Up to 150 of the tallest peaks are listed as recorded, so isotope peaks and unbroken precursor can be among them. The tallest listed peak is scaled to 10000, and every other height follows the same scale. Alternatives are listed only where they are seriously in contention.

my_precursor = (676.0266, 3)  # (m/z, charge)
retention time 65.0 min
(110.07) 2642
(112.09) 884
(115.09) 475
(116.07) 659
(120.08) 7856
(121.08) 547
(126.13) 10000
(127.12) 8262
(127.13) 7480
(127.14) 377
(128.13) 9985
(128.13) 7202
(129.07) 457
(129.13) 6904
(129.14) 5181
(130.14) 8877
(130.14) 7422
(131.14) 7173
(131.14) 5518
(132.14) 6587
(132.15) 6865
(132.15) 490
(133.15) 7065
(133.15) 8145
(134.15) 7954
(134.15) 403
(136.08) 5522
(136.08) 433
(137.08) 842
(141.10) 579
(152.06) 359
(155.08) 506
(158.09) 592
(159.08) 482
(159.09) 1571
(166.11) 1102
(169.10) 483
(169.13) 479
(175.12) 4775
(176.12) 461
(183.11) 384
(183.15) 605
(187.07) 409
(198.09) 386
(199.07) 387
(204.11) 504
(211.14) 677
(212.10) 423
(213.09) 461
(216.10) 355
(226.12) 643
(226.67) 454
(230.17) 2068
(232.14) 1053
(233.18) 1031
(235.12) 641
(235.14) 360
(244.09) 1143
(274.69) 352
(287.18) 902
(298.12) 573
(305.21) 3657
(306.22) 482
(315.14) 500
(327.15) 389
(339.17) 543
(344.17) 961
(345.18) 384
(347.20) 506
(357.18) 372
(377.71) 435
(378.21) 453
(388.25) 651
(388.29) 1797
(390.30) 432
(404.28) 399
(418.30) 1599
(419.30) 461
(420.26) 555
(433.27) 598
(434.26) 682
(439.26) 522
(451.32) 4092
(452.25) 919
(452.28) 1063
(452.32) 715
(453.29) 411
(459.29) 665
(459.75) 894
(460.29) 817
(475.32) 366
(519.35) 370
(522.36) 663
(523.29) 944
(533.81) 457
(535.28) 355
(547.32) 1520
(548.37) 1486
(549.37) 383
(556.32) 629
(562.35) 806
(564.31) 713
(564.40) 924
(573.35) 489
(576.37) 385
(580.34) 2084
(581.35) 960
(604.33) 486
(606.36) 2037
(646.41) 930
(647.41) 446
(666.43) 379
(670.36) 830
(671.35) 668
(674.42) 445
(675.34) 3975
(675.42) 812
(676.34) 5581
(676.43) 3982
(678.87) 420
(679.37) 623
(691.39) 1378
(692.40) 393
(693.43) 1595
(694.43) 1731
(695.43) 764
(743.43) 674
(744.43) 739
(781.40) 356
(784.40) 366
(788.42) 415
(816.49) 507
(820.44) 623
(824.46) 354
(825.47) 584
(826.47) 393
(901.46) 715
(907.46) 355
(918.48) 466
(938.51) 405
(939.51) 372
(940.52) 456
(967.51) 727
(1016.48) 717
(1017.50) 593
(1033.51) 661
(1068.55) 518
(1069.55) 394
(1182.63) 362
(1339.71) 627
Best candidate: [TMTpro]-M[Oxidation]AFPLLDMVDLERR, probability 99%
PTMs: a TMTpro tag on the N-terminus and oxidation on M1; Calculated mass: 2025.0712 Da; Explained intensity: 63%; Backbone bonds with an ion: 8 of 13; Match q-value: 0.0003; Source protein: Haloacid dehalogenase-like hydrolase domain-containing 5 (HDHD5, Q9BXW7); Order taken from the database: P4-L6, M8-D10, L11-E12
Peak labels:
175.12,y1 +R
166.11,y2²⁺ +R
573.35,y4 +LE
287.18,y4²⁺
918.48,y7 +MVD
459.75,y7²⁺
1033.51,y8 +D
678.87,y11²⁺ +PLL
452.25,b1 +[TMTpro]-M[Oxidation]
523.29,b2 +A
670.36,b3 +F
158.09,y1-NH3
556.32,y4-NH3
671.35,y5-NH3
901.46,y7-NH3
1016.48,y8-NH3
1339.71,y11-NH3
459.29,b2-CH4SO
606.36,b3-CH4SO
816.49,b5-CH4SO
439.26,int(PLLD)
112.09,immonium R-NH3
120.08,immonium F
305.21,whole tag
126.13,reporter
127.12,reporter
127.13,reporter
127.14,reporter
128.13,reporter
128.13,reporter
129.13,reporter
129.14,reporter
130.14,reporter
130.14,reporter
131.14,reporter
131.14,reporter
132.14,reporter
132.15,reporter
132.15,reporter
133.15,reporter
133.15,reporter
134.15,reporter
134.15,reporter
121.08,immonium F isotope
176.12,y1 isotope
306.22,whole tag isotope
679.37,y11²⁺ isotope

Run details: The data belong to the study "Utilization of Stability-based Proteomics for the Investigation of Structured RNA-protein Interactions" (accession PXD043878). Sample from Homo sapiens. Protease for the digest: trypsin. The fragmentation method was HCD, and the measurements were made on Orbitrap Exploris 480.